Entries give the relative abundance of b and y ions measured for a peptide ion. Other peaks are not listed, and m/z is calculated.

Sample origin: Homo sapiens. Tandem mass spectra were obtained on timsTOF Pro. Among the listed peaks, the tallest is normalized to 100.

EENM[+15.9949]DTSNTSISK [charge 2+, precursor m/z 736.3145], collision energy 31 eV
	234.145 , 10 y2
	434.261 , 71 y4
	520.171 , 100 b4
	649.352 , 89 y6
	736.384 , 67 y7
	952.458 , 62 y9
	1099.494 , 57 y10

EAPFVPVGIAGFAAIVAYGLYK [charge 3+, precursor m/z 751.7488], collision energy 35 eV
	480.282 , 74 y4
	544.277 , 43 b5
	643.345 , 100 y5
	714.382 , 38 y6
	813.451 , 28 y7
	910.503 , 14 b9
	926.535 , 39 y8
	997.572 , 52 y9
	1038.562 , 34 b11
	1068.609 , 74 y10

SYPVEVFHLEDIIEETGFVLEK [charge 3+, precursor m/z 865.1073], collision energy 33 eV
	276.155 , 62 y2
	348.155 , 32 b3
	389.239 , 32 y3
	447.224 , 56 b4
	526.269 , 57 y9++
	582.811 , 65 y10++
	635.376 , 34 y5
	658.812 , 40 b11++
	675.335 , 27 b6
	692.398 , 100 y6
	715.354 , 45 b12++
	771.896 , 53 b13++
	793.445 , 85 y7
	900.938 , 22 b15++
	922.488 , 42 y8
	1051.531 , 58 y9
	1053.507 , 39 b18++
	1074.049 , 50 y18++
	1123.583 , 5 y19++
	1164.615 , 33 y10
	1172.110 , 22 y20++

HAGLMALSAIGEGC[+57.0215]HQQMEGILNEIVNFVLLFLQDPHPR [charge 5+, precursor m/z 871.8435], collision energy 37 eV
	272.172 , 24 y2
	391.205 , 50 b8++
	506.283 , 19 y4
	510.249 , 43 b5
	581.286 , 30 b6
	621.310 , 100 y5
	749.369 , 41 y6
	798.438 , 23 y13++
	817.382 , 35 b16++
	852.440 , 54 b9
	862.453 , 46 y7
	881.412 , 22 b17++
	1009.521 , 23 y8
	1011.453 , 32 b19++
	1026.057 , 46 y17++
	1039.964 , 41 b20++
	1082.599 , 47 y18++
	1153.048 , 32 b22++
	1274.591 , 28 b24++
	1380.667 , 22 b26++

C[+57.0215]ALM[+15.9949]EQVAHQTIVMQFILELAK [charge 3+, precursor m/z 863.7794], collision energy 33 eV
	345.159 , 82 b3
	492.194 , 64 b4
	573.361 , 71 y5
	592.763 , 50 b10++
	596.344 , 66 y10++
	621.237 , 54 b5
	643.287 , 80 b11++
	686.445 , 61 y6
	699.829 , 68 b12++
	749.363 , 89 b13++
	814.883 , 51 b14++
	833.513 , 42 y7
	848.364 , 52 b7
	871.487 , 70 y15++
	878.913 , 68 b15++
	952.447 , 90 b16++
	961.572 , 10 y8
	1049.572 , 88 y18++
	1092.612 , 24 y9
	1130.052 , 54 b19++
	1191.681 , 32 y10
	1222.113 , 100 b21++

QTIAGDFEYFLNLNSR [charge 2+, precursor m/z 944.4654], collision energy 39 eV
	230.114 , 57 b2
	262.151 , 61 y2
	343.198 , 39 b3
	376.194 , 49 y3
	414.235 , 50 b4
	471.256 , 59 b5
	489.278 , 34 y4
	586.283 , 31 b6
	603.321 , 100 y5
	716.405 , 51 y6
	733.352 , 77 b7
	862.394 , 34 b8
	863.473 , 58 y7
	1025.457 , 19 b9
	1026.537 , 11 y8
	1155.579 , 14 y9
	1302.648 , 28 y10
	1417.675 , 18 y11
	1474.696 , 15 y12
	1545.733 , 23 y13

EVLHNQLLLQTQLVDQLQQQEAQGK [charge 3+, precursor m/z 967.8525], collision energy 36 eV
	332.193 , 78 y3
	403.230 , 56 y4
	530.811 , 73 b9++
	532.273 , 44 y5
	579.299 , 37 y10++
	645.364 , 50 b11++
	660.331 , 75 y6
	709.394 , 33 b12++
	765.936 , 66 b13++
	788.390 , 67 y7
	815.470 , 100 b14++
	834.447 , 42 b7
	872.983 , 37 b15++
	916.448 , 34 y8
	947.531 , 46 b8
	978.013 , 49 y17++
	993.555 , 68 b17++
	1029.532 , 78 y9
	1057.584 , 70 b18++
	1060.615 , 19 b9
	1121.613 , 30 b19++
	1157.591 , 42 y10
	1185.642 , 68 b20++
	1188.674 , 61 b10
	1272.618 , 44 y11
	1285.682 , 53 b22++
	1349.712 , 63 b23++
	1371.686 , 27 y12
	1530.864 , 18 b13

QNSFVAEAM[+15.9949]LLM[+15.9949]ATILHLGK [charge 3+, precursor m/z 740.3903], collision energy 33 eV
	477.209 , 84 b4
	722.407 , 47 y13++
	822.447 , 51 y15++
	871.981 , 100 y16++
	1112.650 , 59 y10

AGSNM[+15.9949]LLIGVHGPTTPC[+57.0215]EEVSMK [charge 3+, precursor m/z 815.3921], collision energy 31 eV
	330.141 , 71 b4
	365.185 , 61 y3
	477.176 , 27 b5
	490.215 , 59 y8++
	555.292 , 44 b11++
	583.803 , 56 b12++
	590.260 , 60 b6
	591.263 , 56 y10++
	593.296 , 43 y5
	632.329 , 25 b13++
	668.300 , 100 y12++
	682.853 , 55 b14++
	703.344 , 38 b7
	733.377 , 46 b15++
	736.829 , 79 y13++
	814.874 , 82 y15++
	816.428 , 20 b8
	871.416 , 78 y16++
	873.450 , 63 b9
	927.958 , 56 y17++
	972.518 , 33 b10
	979.422 , 77 y8
	984.500 , 42 y18++
	1058.018 , 51 y19++
	1080.470 , 30 y9
	1158.555 , 49 y21++
	1278.570 , 60 y11
	1335.592 , 5 y12
	1364.699 , 20 b14

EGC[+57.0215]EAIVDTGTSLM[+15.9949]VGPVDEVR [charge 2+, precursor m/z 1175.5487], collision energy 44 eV
	403.230 , 67 y3
	518.257 , 76 y4
	547.182 , 100 b5
	660.266 , 43 b6
	714.378 , 56 y6
	759.334 , 35 b7
	771.400 , 86 y7
	870.468 , 89 y8
	874.361 , 63 b8
	975.409 , 47 b9
	1017.503 , 43 y9
	1217.620 , 23 y11
	1318.667 , 48 y12
	1333.594 , 37 b13
	1591.763 , 83 y15

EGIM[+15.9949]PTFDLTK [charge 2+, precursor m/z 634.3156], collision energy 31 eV
	248.160 , 9 y2
	300.155 , 8 b3
	361.245 , 5 y3
	447.191 , 9 b4
	476.271 , 12 y4
	544.244 , 5 b5
	623.340 , 7 y5
	645.291 , 3 b6
	724.388 , 12 y6
	821.440 , 100 y7
	907.387 , 2 b8
	968.476 , 11 y8
	1020.471 , 4 b9
	1121.518 , 3 b10
	1138.581 , 4 y10

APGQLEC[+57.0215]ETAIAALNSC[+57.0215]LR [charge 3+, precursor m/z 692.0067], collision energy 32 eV
	354.177 , 10 b4
	381.700 , 32 y6++
	448.234 , 16 y3
	452.737 , 30 y8++
	467.261 , 13 b5
	509.279 , 20 y9++
	535.266 , 36 y4
	595.322 , 9 y11++
	596.304 , 26 b6
	649.309 , 100 y5
	756.334 , 17 b7
	762.393 , 29 y6
	833.430 , 23 y7
	885.377 , 22 b8
	904.467 , 66 y8
	986.425 , 26 b9
	1017.551 , 18 y9
	1057.462 , 17 b10
	1088.588 , 13 y10
	1170.546 , 18 b11
	1189.636 , 15 y11
	1241.583 , 31 b12